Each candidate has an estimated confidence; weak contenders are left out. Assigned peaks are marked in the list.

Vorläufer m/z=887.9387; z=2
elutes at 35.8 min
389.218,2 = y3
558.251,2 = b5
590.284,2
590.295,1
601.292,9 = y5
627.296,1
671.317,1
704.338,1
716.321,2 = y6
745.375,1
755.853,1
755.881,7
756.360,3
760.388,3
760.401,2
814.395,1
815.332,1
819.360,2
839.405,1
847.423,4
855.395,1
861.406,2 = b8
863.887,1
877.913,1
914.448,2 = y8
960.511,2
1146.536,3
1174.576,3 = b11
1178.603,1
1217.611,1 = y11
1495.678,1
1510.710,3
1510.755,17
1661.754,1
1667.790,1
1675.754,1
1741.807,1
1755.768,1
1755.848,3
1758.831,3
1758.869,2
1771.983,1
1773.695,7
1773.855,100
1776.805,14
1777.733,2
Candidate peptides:
  KENADFGVVVDPDVDR (0.90)
Precursor mass error: +5.4 ppm
Explained intensity: 10%
Backbone bonds with an ion: 5 of 15
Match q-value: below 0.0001
Measured neutral mass: 1773.863 Da
Order not shown by the fragments: K1-D5, F6-V8, P12-D13, V14-R16

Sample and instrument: The sample material stems from Chryseobacterium nematophagum. Recorded for this sample: material: culture supernatant (secreted proteins); time: overnight culture; extract: TCA precipitation. Proteolysis: trypsin. Source instrument: timsTOF HT.